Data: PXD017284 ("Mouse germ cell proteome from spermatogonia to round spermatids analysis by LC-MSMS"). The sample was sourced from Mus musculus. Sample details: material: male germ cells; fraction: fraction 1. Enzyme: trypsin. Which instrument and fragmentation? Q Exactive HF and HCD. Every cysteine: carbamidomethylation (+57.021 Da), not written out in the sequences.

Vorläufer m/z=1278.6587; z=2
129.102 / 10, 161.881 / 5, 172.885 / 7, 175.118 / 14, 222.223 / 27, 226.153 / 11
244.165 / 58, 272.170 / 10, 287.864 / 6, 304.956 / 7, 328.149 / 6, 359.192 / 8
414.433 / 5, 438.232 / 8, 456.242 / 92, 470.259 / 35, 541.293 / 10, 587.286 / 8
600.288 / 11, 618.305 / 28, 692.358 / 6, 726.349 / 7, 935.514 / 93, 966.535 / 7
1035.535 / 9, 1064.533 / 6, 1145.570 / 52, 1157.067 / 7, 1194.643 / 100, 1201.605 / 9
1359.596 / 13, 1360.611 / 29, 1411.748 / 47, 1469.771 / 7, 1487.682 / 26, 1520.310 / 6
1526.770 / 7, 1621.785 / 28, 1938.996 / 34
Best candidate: KADTTTPTTIDPIHEPPSLAPEPK - strong
Elemental formula: C113H182N28O39 | Calculated mass: 2555.3119 Da | Error: -3.5 ppm | Matched intensity: 52% | Source protein: Bromodomain-containing protein 4 (Brd4, Q9ESU6) | Location: 292-315 | Precursor neutral mass: 2555.303 Da | Stretches of unproven order: K1-T6, P7-I10, P12-I13, P16-L19, P21-E22, P23-K24
Annotated peaks: y2 244.165 | y4 470.259 | y5 541.293 | y9 935.514 | y10 1064.533 | y11 1201.605 | y13 1411.748 | y14 1526.770 | y18 1938.996 | b6 618.305 | b11 1145.570 | b15 1621.785 | b22^2 1157.067 | y1-18 129.102 | y2-18 226.153 | b6-18 600.288